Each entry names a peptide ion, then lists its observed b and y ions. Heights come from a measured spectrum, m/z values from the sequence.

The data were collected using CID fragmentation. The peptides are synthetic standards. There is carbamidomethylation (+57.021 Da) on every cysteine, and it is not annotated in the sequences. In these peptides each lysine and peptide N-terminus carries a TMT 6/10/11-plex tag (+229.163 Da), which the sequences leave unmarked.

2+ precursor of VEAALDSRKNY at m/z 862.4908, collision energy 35
* {896.515, 999} (y5)
* {828.466, 969} (b6)
* {771.954, 420} (b10(2+))
* {633.854, 180} (y9(2+))
* {458.281, 160} (b2)
* {600.355, 130} (b4)
* {529.318, 90} (b3)
* {1266.700, 90} (y9)
* {448.761, 80} (y5(2+))
* {713.440, 80} (b5)
* {653.382, 70} (y3)
* {1011.542, 70} (y6)
* {1395.743, 70} (y10)
* {329.239, 60} (b1)
* {714.932, 60} (b9(2+))
* {1195.663, 50} (y8)
* {1124.626, 40} (y7)
* {698.375, 30} (y10(2+))
* {809.483, 30} (y4)
* {1071.600, 30} (b8)
* {598.335, 10} (y8(2+))
* {915.498, 10} (b7)

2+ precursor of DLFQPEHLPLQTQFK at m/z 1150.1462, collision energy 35
* {1090.646, 999} (y7)
* {733.408, 529} (b4)
* {1566.884, 529} (y11)
* {1209.646, 420} (b8)
* {1096.562, 340} (b7)
* {978.051, 250} (y14(2+))
* {1203.730, 230} (y8)
* {605.350, 180} (b3)
* {959.504, 170} (b6)
* {1340.789, 150} (y9)
* {752.450, 120} (y4)
* {458.281, 100} (b2)
* {345.197, 70} (b1)
* {880.509, 70} (y5)
* {523.344, 50} (y2)
* {651.403, 50} (y3)
* {1547.842, 50} (b11)
* {376.276, 40} (y1)
* {1419.783, 40} (b10)
* {1955.095, 40} (y14)
* {735.419, 30} (y10(2+))
* {783.946, 30} (y11(2+))
* {921.509, 30} (y13(2+))
* {993.593, 30} (y6)
* {1776.948, 30} (b13)
* {1842.011, 30} (y13)
* {1924.017, 30} (b14)
* {774.425, 20} (b11(2+))
* {830.461, 20} (b5)
* {962.512, 20} (b14(2+))
* {1469.831, 20} (y10)
* {1694.943, 20} (y12)

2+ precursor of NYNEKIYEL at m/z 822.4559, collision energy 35
* {756.909, 999} (b8(2+))
* {692.387, 330} (b7(2+))
* {554.314, 300} (b5(2+))
* {610.856, 300} (b6(2+))
* {750.362, 110} (b4)
* {894.550, 100} (y5)
* {1137.635, 60} (y7)
* {1300.699, 60} (y8)
* {344.213, 50} (b1)
* {621.319, 40} (b3)
* {507.276, 30} (b2)
* {1023.592, 30} (y6)
* {1107.620, 20} (b5)
* {1220.704, 20} (b6)

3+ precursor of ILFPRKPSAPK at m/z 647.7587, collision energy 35
* {800.011, 999} (y10(2+))
* {856.561, 529} (b5)
* {743.469, 450} (y9(2+))
* {669.935, 310} (y8(2+))
* {734.974, 310} (b9(2+))
* {473.328, 300} (y2)
* {728.450, 270} (y5)
* {603.407, 220} (b3)
* {343.254, 210} (b1)
* {456.338, 200} (b2)
* {607.413, 200} (b6(2+))
* {376.276, 170} (y1)
* {543.358, 110} (y6(2+))
* {631.398, 110} (y4)
* {621.408, 90} (y7(2+))
* {544.366, 80} (y3)
* {699.455, 80} (b8(2+))
* {428.784, 60} (b5(2+))
* {316.202, 40} (y4(2+))
* {700.460, 40} (b4)
* {655.939, 30} (b7(2+))
* {783.500, 30} (b10(2+))
* {1085.708, 30} (y6)
* {188.642, 20} (y1(2+))
* {1468.940, 20} (b9)
* {364.729, 10} (y5(2+))
* {1338.862, 10} (y8)

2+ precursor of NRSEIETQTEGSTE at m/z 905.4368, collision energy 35
* {709.360, 999} (b10(2+))
* {831.910, 609} (b13(2+))
* {781.386, 549} (b12(2+))
* {737.870, 450} (b11(2+))
* {958.516, 440} (b6)
* {716.389, 330} (b4)
* {829.473, 310} (b5)
* {1187.622, 270} (b8)
* {644.838, 210} (b9(2+))
* {594.315, 200} (b8(2+))
* {623.252, 190} (y6)
* {1059.563, 150} (b7)
* {852.358, 130} (y8)
* {1288.669, 130} (b9)
* {733.834, 110} (y13(2+))
* {1417.712, 110} (b10)
* {587.346, 90} (b3)
* {500.314, 70} (b2)
* {522.204, 60} (y5)
* {530.285, 50} (b7(2+))
* {1474.734, 50} (b11)
* {751.310, 40} (y7)
* {1466.661, 30} (y13)
* {981.401, 20} (y9)
* {1561.766, 20} (b12)
* {344.213, 10} (b1)
* {1094.485, 10} (y10)

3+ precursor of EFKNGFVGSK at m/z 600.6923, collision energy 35
* {823.488, 999} (y6)
* {591.340, 539} (b6(2+))
* {520.329, 350} (y3)
* {721.432, 300} (y9(2+))
* {640.874, 270} (b7(2+))
* {517.805, 260} (b5(2+))
* {619.398, 240} (y4)
* {489.295, 190} (b4(2+))
* {669.385, 130} (b8(2+))
* {647.898, 110} (y8(2+))
* {376.276, 100} (y1)
* {712.901, 80} (b9(2+))
* {359.213, 70} (b1)
* {463.308, 70} (y2)
* {506.281, 70} (b2)
* {432.273, 60} (b3(2+))
* {766.466, 60} (y5)
* {937.530, 40} (y7)
* {469.269, 10} (y7(2+))
* {977.582, 10} (b4)

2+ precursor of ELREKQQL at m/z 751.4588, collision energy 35
* {572.356, 999} (y7(2+))
* {685.911, 729} (b7(2+))
* {621.882, 200} (b6(2+))
* {628.398, 130} (b3)
* {515.814, 100} (y6(2+))
* {359.213, 90} (b1)
* {745.477, 90} (y4)
* {874.520, 90} (y5)
* {557.853, 80} (b5(2+))
* {1143.705, 60} (y7)
* {757.441, 50} (b4)
* {1030.621, 40} (y6)
* {472.297, 30} (b2)
* {1114.698, 20} (b5)

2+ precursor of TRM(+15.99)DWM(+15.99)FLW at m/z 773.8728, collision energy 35
* {671.828, 999} (b8(2+))
* {749.381, 749} (b4)
* {615.286, 250} (b7(2+))
* {541.752, 125} (b6(2+))
* {608.768, 125} (y8(2+))
* {798.364, 125} (y5)

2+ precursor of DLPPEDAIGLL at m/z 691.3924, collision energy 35
* {415.292, 999} (y4)
* {458.281, 600} (b2)
* {967.493, 600} (b7)
* {1080.578, 600} (b8)
* {1137.599, 600} (b9)
* {924.504, 400} (y9)
* {345.197, 200} (b1)
* {827.451, 200} (y8)

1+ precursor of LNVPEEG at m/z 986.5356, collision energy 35
* {556.366, 999} (b3)
* {457.297, 699} (b2)
* {911.504, 360} (b6)
* {782.461, 200} (b5)
* {343.254, 130} (b1)
* {431.177, 60} (y4)
* {653.418, 20} (b4)
* {530.246, 10} (y5)

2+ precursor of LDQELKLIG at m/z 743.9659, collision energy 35
* {706.450, 999} (b8(2+))
* {649.908, 799} (b7(2+))
* {593.366, 480} (b6(2+))
* {458.281, 340} (b2)
* {1029.651, 220} (y7)
* {715.382, 100} (b4)
* {772.549, 80} (y5)
* {1144.677, 80} (y8)
* {659.465, 70} (y4)
* {343.254, 60} (b1)
* {828.466, 50} (b5)
* {586.340, 40} (b3)
* {901.592, 30} (y6)
* {386.778, 10} (y5(2+))

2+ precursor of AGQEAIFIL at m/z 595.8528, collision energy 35
* {946.520, 999} (b7)
* {799.451, 928} (b6)
* {392.254, 357} (y3)
* {245.186, 214} (y2)
* {686.367, 71} (b5)